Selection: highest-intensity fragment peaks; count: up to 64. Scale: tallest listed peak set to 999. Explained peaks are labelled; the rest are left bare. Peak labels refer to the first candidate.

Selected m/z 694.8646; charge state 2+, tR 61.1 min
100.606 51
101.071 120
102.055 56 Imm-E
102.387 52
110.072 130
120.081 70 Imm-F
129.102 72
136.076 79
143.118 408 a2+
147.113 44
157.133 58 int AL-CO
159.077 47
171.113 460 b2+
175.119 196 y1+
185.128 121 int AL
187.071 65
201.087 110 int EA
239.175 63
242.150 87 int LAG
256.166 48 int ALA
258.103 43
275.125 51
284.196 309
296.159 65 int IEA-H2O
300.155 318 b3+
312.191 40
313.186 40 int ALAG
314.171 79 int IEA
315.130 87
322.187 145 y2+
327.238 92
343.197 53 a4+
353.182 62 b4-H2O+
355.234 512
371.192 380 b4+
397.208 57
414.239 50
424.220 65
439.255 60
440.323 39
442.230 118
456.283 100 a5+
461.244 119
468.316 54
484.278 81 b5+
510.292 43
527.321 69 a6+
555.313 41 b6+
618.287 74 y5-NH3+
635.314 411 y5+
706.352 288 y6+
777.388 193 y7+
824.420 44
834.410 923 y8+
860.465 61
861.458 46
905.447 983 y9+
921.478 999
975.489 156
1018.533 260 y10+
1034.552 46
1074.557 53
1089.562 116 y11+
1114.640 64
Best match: GIEALAGAAPSEFR
Confidence in the match: 99%
Other possibilities: n/a
Modifications: none | Matched intensity: 62% | Bond coverage: 10 of 13 | Source protein: Squalene/phytoene synthase (Pden_4061, A1B9D3) | Residues: 242-255 | Organism: Paracoccus denitrificans | Measured neutral mass: 1387.715 Da | Residues whose order the peaks leave open: G1-I2, P10-E12
Probable second peptide in the scan: AVLAIPGPSPVPDR (2+, m/z 694.90): 284.20 (b3+) | 355.23 (b4+) | 468.32 (b5+) | 824.42 (y8+) | 921.48 (y9+)

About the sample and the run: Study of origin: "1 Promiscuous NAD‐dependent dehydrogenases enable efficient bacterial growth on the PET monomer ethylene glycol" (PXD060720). Sampled organism(s): Paracoccus denitrificans SD1. Proteins were digested with trypsin. Instrument = Orbitrap Exploris 480; fragmentation = HCD.